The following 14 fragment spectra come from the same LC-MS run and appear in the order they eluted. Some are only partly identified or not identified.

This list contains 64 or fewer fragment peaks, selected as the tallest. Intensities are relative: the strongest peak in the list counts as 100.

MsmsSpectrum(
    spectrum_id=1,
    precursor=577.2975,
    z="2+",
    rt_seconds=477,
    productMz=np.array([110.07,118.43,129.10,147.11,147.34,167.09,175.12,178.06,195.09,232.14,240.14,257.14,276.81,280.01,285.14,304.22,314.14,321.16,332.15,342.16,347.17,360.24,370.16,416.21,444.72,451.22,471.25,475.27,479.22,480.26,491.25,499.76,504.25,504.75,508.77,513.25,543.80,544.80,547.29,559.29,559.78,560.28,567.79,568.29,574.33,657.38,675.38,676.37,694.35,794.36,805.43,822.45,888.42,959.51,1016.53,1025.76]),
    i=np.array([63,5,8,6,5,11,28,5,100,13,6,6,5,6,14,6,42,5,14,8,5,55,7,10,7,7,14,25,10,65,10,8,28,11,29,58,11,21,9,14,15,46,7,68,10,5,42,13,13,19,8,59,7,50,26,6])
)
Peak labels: {"147.11": "y1 +K", "360.24": "y3 +GR", "475.27": "y4 +N(+0.98)", "574.33": "y5 +V", "675.38": "y6 +T", "822.45": "y7 +F", "959.51": "y8 +H", "480.26": "y8++", "1016.53": "y9 +G", "508.77": "y9++", "195.09": "b2 +HG", "332.15": "b3 +H", "479.22": "b4 +F", "794.36": "b7 +TVN(+0.98)", "504.25": "b9++ +GR", "129.10": "y1-H2O", "805.43": "y7-NH3", "471.25": "y8-H2O++", "499.76": "y9-H2O++", "314.14": "b3-H2O", "167.09": "a2", "451.22": "a4", "568.29": "precursor-H2O++", "257.14": "int. HF-CO", "285.14": "int. HF", "342.16": "int. GHF", "110.07": "immonium H"}
Candidate: HGHFTVN(+0.98)GRK
Probability: 0.99
Modifications: deamidation on N7
Monoisotopic mass: 1152.5788 Da
Backbone bonds with an ion: 8 of 9
Observed mass: 1152.580 Da
Stretches of unproven order: G8-R9

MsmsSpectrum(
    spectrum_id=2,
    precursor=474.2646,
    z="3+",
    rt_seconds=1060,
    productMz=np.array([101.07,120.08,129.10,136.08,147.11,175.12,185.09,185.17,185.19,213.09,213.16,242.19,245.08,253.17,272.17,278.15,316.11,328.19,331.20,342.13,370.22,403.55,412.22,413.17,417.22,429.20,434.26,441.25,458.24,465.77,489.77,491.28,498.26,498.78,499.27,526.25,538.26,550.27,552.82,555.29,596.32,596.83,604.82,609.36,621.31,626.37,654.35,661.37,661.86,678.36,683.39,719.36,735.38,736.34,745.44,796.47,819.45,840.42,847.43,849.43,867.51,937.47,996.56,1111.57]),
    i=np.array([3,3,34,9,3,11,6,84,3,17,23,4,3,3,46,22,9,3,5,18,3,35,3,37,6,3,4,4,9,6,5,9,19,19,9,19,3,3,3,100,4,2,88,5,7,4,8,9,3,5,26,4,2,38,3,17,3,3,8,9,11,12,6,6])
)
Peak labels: {"175.12": "y1 +R", "272.17": "y2 +P", "458.24": "y4 +GE", "555.29": "y5 +P", "278.15": "y5++", "683.39": "y6 +K", "796.47": "y7 +L", "604.82": "y11++", "403.55": "y11+++", "213.16": "b2 +VL", "526.25": "b5 +SD(-18.01)E", "538.26": "y5-NH3", "185.17": "a2", "498.26": "a5", "242.19": "int. LK", "412.22": "int. KPGE", "413.17": "int. SD(-18.01)EV"}
Candidate: VLSD(-18.01)EVLKPGEPR
Probability: 0.35
Competing matches: VLS(-18.01)DEVLKPGEPR (0.35); VLSDE(-18.01)VLKPGEPR (0.20)
The fragments leave the site open.
Observed mass: 1419.772 Da

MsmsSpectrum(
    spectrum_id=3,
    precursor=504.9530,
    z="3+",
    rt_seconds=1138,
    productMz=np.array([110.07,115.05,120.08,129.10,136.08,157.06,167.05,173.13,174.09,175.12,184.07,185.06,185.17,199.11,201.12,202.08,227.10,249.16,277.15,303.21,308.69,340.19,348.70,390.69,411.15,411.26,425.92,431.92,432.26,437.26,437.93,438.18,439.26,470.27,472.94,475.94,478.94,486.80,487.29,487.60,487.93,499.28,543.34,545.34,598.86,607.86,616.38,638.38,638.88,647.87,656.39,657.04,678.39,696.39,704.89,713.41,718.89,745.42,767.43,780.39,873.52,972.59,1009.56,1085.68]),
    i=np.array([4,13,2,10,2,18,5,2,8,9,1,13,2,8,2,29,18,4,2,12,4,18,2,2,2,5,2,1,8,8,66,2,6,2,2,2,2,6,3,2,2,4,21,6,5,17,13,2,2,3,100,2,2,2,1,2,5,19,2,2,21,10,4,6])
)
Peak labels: nothing assigned
Candidate: unassigned
Observed mass: 1511.837 Da

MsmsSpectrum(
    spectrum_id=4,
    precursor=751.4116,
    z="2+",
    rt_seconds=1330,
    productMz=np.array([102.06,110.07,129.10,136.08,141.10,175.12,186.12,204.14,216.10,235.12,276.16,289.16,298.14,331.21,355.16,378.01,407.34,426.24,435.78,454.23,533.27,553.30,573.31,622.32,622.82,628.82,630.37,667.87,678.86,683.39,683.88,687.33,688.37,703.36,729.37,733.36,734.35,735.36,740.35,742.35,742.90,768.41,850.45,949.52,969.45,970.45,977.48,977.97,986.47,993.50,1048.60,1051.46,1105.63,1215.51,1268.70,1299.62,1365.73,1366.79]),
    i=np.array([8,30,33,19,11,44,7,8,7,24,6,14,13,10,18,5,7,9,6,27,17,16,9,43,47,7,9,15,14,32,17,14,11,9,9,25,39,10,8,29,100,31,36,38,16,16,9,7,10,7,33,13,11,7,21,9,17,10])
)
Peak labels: {"175.12": "y1 +R", "630.37": "y6", "850.45": "y8 +GY", "949.52": "y9 +V", "1048.60": "y10 +V", "298.14": "b3 +PAE", "355.16": "b4 +G", "454.23": "b5 +V", "553.30": "b6 +V", "141.10": "a2", "426.24": "a5", "742.90": "precursor-NH3++", "102.06": "immonium E", "136.08": "immonium Y"}
Candidate: PAEGVVVGYGKVNGR
Probability: 0.98
Modifications: none
Monoisotopic mass: 1500.8049 Da
Backbone bonds with an ion: 7 of 14
Observed mass: 1500.809 Da
Specificity: one end was not made by the enzyme
Stretches of unproven order: P1-E3, G8-Y9, G10-G14

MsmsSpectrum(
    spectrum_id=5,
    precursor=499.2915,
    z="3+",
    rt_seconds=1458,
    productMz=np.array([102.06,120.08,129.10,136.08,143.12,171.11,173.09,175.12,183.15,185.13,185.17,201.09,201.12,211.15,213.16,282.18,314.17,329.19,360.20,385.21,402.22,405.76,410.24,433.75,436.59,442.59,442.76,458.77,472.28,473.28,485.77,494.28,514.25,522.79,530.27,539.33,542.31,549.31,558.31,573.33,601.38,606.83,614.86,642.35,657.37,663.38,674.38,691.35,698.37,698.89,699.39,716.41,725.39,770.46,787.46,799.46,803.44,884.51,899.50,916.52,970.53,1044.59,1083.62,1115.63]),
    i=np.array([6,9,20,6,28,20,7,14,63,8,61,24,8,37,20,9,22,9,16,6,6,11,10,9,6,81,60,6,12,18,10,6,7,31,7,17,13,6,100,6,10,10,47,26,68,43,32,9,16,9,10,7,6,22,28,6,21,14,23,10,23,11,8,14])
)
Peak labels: nothing assigned
Candidate: no peptide assigned
Observed mass: 1494.853 Da

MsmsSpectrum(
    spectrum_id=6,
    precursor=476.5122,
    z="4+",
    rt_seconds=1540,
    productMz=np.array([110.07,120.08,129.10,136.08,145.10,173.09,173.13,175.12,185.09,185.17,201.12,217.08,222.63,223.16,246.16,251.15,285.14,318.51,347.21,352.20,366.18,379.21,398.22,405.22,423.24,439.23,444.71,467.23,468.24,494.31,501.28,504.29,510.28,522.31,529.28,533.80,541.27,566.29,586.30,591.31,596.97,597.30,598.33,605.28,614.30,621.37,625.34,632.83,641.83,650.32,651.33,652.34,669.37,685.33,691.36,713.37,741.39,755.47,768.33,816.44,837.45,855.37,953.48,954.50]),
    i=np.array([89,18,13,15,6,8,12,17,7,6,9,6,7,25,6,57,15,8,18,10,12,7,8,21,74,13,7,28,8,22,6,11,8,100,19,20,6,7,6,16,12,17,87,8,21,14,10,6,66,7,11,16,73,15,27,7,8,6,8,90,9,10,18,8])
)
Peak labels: {"175.12": "y1 +R", "246.16": "y2 +A", "347.21": "y3 +T", "501.28": "y5 +T(-18.01)A", "598.33": "y6 +P", "669.37": "y7 +A", "816.44": "y8 +F", "318.51": "y9+++ +H", "533.80": "y10++ +L", "591.31": "y11++ +D", "641.83": "y12++ +T", "691.36": "y13++ +V", "251.15": "b2 +HL", "352.20": "b3 +T", "423.24": "b4 +A", "522.31": "b5 +V", "621.37": "b6 +V", "837.45": "b8 +TD", "652.34": "y7-NH3", "632.83": "y12-H2O++", "405.22": "b4-H2O", "504.29": "b5-H2O", "223.16": "a2", "494.31": "a5", "145.10": "int. TA-CO", "173.09": "int. TA", "173.13": "int. VT-CO", "201.12": "int. VT", "217.08": "int. TD", "285.14": "int. HF", "366.18": "int. DLH", "398.22": "int. LHF", "467.23": "int. TDLH", "110.07": "immonium H", "120.08": "immonium F"}
Candidate: HLTAVVTDLHFAPT(-18.01)ATAR
Probability: 0.85
Competing matches: anything else (0.15)
Modifications: dehydration on T14
Monoisotopic mass: 1902.0112 Da
Backbone bonds with an ion: 15 of 17
Observed mass: 1902.020 Da
Stretches of unproven order: H1-L2, T14-A15

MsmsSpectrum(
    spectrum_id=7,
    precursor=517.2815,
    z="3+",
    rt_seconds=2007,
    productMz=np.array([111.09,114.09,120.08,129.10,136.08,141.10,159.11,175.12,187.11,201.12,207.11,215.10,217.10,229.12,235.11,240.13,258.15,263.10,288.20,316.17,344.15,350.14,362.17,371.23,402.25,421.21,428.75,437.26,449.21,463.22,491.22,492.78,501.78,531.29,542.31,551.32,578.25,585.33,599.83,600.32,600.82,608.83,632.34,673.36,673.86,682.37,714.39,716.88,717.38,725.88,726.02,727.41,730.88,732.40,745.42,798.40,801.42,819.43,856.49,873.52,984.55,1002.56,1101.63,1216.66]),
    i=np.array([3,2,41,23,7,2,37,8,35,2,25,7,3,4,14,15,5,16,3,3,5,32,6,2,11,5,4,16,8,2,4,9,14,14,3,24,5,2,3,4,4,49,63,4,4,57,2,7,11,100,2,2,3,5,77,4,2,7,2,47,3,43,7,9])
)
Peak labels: {"175.12": "y1 +R", "288.20": "y2 +L", "402.25": "y3 +N", "531.29": "y4 +E", "1101.63": "y9", "551.32": "y9++", "1216.66": "y10 +D", "608.83": "y10++", "682.37": "y11++ +F", "725.88": "y12++ +S", "187.11": "b2 +VS", "449.21": "b4 +FD", "578.25": "b5 +T(+27.99)", "542.31": "y9-H2O++", "599.83": "y10-H2O++", "600.32": "y10-NH3++", "673.36": "y11-H2O++", "673.86": "y11-NH3++", "716.88": "y12-H2O++", "316.17": "b3-H2O", "159.11": "a2", "421.21": "a4", "201.12": "int. VE-CO", "207.11": "int. SF-CO", "217.10": "int. SF-H2O", "229.12": "int. VE", "235.11": "int. SF", "263.10": "int. FD", "350.14": "int. SFD", "120.08": "immonium F", "600.82": "y10-NH3++ isotope", "717.38": "y12-H2O++ isotope"}
Candidate: VSFDT(+27.99)TKLVENLR
Probability: 0.70
Competing matches: VSFDTT(+27.99)KLVENLR (0.15)
The fragments leave the site open.
Observed mass: 1548.823 Da

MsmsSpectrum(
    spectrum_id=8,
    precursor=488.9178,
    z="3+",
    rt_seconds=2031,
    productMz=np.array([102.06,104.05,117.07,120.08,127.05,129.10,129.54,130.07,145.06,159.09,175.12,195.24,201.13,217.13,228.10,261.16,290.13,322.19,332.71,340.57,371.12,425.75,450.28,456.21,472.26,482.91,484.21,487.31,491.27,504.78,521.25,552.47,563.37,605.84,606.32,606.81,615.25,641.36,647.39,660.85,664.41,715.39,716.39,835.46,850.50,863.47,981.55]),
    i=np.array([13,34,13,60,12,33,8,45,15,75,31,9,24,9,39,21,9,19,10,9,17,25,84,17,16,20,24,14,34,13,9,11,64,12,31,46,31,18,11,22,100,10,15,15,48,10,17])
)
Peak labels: {"175.12": "y1 +R", "322.19": "y2 +F", "450.28": "y3 +K", "563.37": "y4 +I", "664.41": "y5 +T", "332.71": "y5++", "850.50": "y6 +W", "425.75": "y6++", "981.55": "y7 +M", "491.27": "y7++", "660.85": "y10++ +ED(-18.01)I", "145.06": "b2 +GS", "371.12": "b4 +ED(-18.01)", "484.21": "b5 +I", "615.25": "b6 +M", "217.13": "y3-NH3++", "647.39": "y5-NH3", "127.05": "b2-H2O", "117.07": "a2", "456.21": "a5", "482.91": "precursor-H2O+++", "102.06": "immonium E", "104.05": "immonium M", "120.08": "immonium F", "159.09": "immonium W"}
Candidate: GSED(-18.01)IMWTIKFR
Probability: 0.55
Competing matches: GSE(-18.01)DIMWTIKFR (0.30); anything else (0.15)
The fragments leave the site open.
Observed mass: 1463.732 Da

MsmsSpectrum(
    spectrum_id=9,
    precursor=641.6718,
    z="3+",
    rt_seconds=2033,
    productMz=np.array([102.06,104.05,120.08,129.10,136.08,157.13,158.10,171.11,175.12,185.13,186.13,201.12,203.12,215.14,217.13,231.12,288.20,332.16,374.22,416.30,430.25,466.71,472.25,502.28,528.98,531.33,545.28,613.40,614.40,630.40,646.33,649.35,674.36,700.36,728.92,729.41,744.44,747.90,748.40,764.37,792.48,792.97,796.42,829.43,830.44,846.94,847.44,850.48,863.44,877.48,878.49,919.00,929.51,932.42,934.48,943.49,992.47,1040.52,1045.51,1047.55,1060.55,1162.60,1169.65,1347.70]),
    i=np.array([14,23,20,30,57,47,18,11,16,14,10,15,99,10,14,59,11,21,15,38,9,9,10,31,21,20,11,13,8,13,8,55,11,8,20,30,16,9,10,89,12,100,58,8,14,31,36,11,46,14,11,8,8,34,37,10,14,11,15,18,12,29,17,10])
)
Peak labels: {"175.12": "y1 +R", "374.22": "y3 +QA", "502.28": "y4 +Q", "649.35": "y5 +F", "764.37": "y6 +D", "863.44": "y7 +V", "934.48": "y8 +A", "1047.55": "y9 +L", "1162.60": "y10 +D", "1347.70": "y12 +GK", "674.36": "y12++", "747.90": "y13++ +F", "796.42": "y14++ +P", "846.94": "y15++ +T", "231.12": "b2 +MV", "332.16": "b3 +T", "1060.55": "b10", "203.12": "a2", "157.13": "int. LA-CO", "171.11": "int. AV", "185.13": "int. LA", "186.13": "int. GK", "201.12": "int. VT", "430.25": "int. PFGK", "545.28": "int. PFGKD", "104.05": "immonium M", "120.08": "immonium F", "748.40": "y13++ isotope", "847.44": "y15++ isotope"}
Candidate: MVTPFGKDLAVDFQQAR
Probability: 0.90
Modifications: none
Monoisotopic mass: 1921.9720 Da
Backbone bonds with an ion: 13 of 16
Observed mass: 1921.994 Da
Specificity: one end was not made by the enzyme
Stretches of unproven order: M1-V2, G6-K7, Q15-A16

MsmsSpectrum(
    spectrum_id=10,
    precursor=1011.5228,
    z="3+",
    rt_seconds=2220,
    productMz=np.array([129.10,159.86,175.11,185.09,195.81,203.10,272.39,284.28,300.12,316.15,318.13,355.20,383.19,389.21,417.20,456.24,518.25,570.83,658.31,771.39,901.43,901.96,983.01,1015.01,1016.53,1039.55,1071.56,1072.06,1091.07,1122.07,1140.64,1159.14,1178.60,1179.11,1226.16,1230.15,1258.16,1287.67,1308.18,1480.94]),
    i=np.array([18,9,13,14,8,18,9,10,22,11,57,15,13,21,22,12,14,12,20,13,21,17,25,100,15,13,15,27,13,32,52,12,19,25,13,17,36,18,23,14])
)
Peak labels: {"1140.64": "y10", "570.83": "y10++", "1287.67": "y11 +M(+15.99)", "901.96": "y16++", "1015.01": "y18++ +PE", "1071.56": "y19++ +L", "1122.07": "y20++ +T", "1178.60": "y21++ +I", "1308.18": "y24++ +TGT", "203.10": "b2 +TT", "318.13": "b3 +D", "417.20": "b4 +V", "518.25": "b5 +T", "129.10": "y1-H2O", "983.01": "y18-CH4SO++", "1039.55": "y19-CH4SO++", "185.09": "b2-H2O", "300.12": "b3-H2O", "658.31": "b7-H2O", "771.39": "b8-H2O", "175.11": "a2", "383.19": "int. PEGV", "1072.06": "y19++ isotope"}
Candidate: TTDVTGTITLPEGVEMVM(+15.99)PGDNVRLEIK picked at isotope +1
Probability: 0.75
Competing matches: TTDVTGTITLPEGVEM(+15.99)VMPGDNVRLEIK picked at isotope +1 (0.15)
The fragments leave the site open.
Observed mass: 3031.547 Da (M+1 peak)

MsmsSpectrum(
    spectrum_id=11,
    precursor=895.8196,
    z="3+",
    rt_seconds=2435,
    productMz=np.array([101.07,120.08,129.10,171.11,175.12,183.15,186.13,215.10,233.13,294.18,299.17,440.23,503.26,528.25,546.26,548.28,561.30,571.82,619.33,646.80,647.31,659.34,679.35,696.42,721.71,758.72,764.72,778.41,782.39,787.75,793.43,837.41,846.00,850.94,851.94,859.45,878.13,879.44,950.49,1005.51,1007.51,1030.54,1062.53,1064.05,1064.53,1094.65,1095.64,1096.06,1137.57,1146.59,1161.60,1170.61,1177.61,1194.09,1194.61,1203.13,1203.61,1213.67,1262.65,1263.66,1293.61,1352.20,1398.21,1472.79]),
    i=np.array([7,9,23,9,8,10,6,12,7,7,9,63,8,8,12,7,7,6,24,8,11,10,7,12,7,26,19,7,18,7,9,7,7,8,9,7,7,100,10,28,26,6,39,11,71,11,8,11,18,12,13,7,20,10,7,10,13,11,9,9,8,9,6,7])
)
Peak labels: {"175.12": "y1 +R", "561.30": "y5", "837.41": "y7 +FE", "1005.51": "y9 +PA", "503.26": "y9++", "1062.53": "y10 +G", "1161.60": "y11 +V", "1262.65": "y12 +T", "1472.79": "y14 +PI", "571.82": "b10++", "1213.67": "b11 +A", "679.35": "y13-H2O++", "120.08": "immonium F"}
Candidate: EIKITSIDID(+14.02)APITVGPAFEGESIR
Probability: 0.15
Competing matches: EIKITSID(+14.02)IDAPITVGPAFEGESIR (0.15); E(+14.02)IKITSIDIDAPITVGPAFEGESIR (0.05); anything else (0.65)
The fragments leave the site open.
Observed mass: 2684.437 Da

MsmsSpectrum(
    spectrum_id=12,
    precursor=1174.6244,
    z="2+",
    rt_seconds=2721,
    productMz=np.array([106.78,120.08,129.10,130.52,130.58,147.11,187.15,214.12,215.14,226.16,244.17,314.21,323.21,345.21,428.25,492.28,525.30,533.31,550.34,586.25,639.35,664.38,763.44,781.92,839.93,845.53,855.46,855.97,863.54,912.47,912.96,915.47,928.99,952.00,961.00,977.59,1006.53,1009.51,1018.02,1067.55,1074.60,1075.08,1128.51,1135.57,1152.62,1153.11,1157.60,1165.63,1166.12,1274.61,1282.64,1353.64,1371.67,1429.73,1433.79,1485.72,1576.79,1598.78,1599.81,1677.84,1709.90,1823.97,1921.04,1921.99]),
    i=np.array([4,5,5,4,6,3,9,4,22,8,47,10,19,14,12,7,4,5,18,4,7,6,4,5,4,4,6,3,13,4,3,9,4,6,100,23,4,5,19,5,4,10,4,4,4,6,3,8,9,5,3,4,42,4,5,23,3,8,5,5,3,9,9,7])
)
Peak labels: {"147.11": "y1 +K", "244.17": "y2 +P", "345.21": "y3 +T", "492.28": "y4 +F", "639.35": "y5 +F", "915.47": "y7 +EF", "1274.61": "y10 +PFD", "1371.67": "y11 +P", "1485.72": "y12 +N", "1598.78": "y13 +I", "912.47": "y15++ +PK", "961.00": "y16++ +P", "1018.02": "y17++ +N", "1067.55": "y18++ +V", "215.14": "b2 +TL", "314.21": "b3 +V", "428.25": "b4 +N", "525.30": "b5 +P", "863.54": "b8 +PKI", "977.59": "b9 +N", "1433.79": "b13", "781.92": "b14++ +E", "1709.90": "b15 +F", "855.46": "b15++", "928.99": "b16++ +F", "129.10": "y1-H2O", "226.16": "y2-H2O", "1353.64": "y11-H2O", "952.00": "y16-H2O++", "1009.51": "y17-NH3++", "845.53": "b8-H2O", "187.15": "a2", "1165.63": "precursor-H2O++", "1166.12": "precursor-NH3++", "214.12": "int. VN", "323.21": "int. PPK", "550.34": "int. PPKIN", "586.25": "int. PPFDE", "120.08": "immonium F"}
Candidate: TLVNPPKINPPFDEFFFTPK
Probability: 0.99
Modifications: none
Monoisotopic mass: 2347.2253 Da
Backbone bonds with an ion: 15 of 19
Observed mass: 2347.234 Da
Specificity: one end was not made by the enzyme
Stretches of unproven order: T1-L2, P6-K7, P11-D13

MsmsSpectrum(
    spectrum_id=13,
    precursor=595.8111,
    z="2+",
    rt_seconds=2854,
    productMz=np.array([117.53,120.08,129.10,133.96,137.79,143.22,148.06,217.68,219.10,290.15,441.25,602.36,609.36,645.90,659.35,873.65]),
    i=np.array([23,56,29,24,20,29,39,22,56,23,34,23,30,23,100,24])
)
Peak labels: {"148.06": "y1 +E", "219.10": "y2 +A", "659.35": "y6", "290.15": "b3 +AAF", "441.25": "int. PPFV", "120.08": "immonium F"}
Candidate: AAFELPPFVAE
Probability: 0.85
Competing matches: anything else (0.15)
Modifications: none
Monoisotopic mass: 1189.6019 Da
Backbone bonds with an ion: 4 of 10
Observed mass: 1189.608 Da
Specificity: one end was not made by the enzyme
Stretches of unproven order: A1-F3, E4-L5, P6-V9

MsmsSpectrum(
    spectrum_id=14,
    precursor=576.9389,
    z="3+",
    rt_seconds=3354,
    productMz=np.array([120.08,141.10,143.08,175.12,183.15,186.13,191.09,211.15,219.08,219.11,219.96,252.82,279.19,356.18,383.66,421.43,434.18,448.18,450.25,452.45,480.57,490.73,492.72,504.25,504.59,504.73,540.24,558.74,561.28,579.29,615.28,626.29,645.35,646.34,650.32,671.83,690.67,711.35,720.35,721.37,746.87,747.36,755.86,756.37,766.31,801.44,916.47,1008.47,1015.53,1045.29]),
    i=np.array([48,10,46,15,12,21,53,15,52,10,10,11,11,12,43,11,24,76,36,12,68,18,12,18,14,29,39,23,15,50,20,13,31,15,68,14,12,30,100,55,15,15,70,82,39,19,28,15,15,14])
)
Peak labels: {"175.12": "y1 +R", "450.25": "y4 +FAG", "579.29": "y5 +E", "650.32": "y6 +A", "721.37": "y7 +A", "558.74": "y10++ +D(+37.95)EL", "615.28": "y11++ +I", "671.83": "y12++ +I", "720.35": "y13++ +P", "480.57": "y13+++", "755.86": "y14++ +A", "504.25": "y14+++", "219.08": "b2 +SM", "766.31": "b7", "561.28": "y5-H2O", "711.35": "y13-H2O++", "746.87": "y14-H2O++", "747.36": "y14-NH3++", "191.09": "a2", "143.08": "int. AA", "183.15": "int. PI-CO", "211.15": "int. PI", "219.11": "int. FA", "120.08": "immonium F", "756.37": "y14++ isotope"}
Candidate: SMAPIIDELAAEFAGR + a calcium ion in place of two protons (+37.947 Da) (site open)
Probability: 0.90
Observed mass: 1727.795 Da

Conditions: Taxon: Desulfofundulus sp. TPOSR. enzyme=trypsin. Instrument = Orbitrap Exploris 480; fragmentation = HCD.